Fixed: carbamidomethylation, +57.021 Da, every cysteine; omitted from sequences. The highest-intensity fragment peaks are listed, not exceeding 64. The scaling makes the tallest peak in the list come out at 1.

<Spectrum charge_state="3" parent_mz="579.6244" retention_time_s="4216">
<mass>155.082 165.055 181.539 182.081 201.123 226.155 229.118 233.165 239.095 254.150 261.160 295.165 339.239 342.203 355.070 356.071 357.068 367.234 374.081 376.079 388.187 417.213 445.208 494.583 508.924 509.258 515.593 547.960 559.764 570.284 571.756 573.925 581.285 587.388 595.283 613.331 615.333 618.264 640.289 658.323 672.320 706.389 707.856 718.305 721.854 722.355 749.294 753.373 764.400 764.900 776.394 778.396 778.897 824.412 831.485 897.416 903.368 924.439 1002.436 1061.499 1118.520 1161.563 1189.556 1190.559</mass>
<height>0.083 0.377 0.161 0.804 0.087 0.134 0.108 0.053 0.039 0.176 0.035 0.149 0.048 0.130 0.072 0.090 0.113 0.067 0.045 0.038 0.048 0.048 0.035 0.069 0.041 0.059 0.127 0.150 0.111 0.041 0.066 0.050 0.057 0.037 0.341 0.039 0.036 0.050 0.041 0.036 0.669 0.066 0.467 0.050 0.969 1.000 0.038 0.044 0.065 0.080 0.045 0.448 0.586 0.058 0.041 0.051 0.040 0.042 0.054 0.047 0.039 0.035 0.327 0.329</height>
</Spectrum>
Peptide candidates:
1) DLLVHWCHGAPGVIY, 0.99
Mods: only the fixed ones
Calculated monoisotopic mass: 1735.8504 Da
Precursor mass error: +0.5 ppm
Matched intensity: 66%
Bond coverage: 9 of 14
Source protein: Glutathione S-transferase LANCL1 (LANCL1, O43813)
Location: 270-284
Marked peaks: 155.08 int. PG | 182.08 y1 | 201.12 a2 | 229.12 b2 | 254.15 int. PGV | 295.17 y2 | 342.20 b3 | 367.23 int. PGVI | 559.76 b9²⁺ | 595.28 b10²⁺ | 672.32 b12²⁺ | 721.85 b13²⁺ | 722.36 b13²⁺ 13C | 778.40 b14²⁺ | 778.90 b14²⁺ 13C | 924.44 b7 | 1061.50 b8 | 1118.52 b9 | 1161.56 a10 | 1189.56 b10 | 1190.56 b10 13C

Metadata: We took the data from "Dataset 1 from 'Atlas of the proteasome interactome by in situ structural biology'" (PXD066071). The sample originates from Homo sapiens. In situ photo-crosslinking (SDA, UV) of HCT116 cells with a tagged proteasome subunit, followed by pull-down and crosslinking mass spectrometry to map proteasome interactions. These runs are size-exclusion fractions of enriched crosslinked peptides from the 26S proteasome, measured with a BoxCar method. The protease used was trypsin. Source instrument: Orbitrap Eclipse.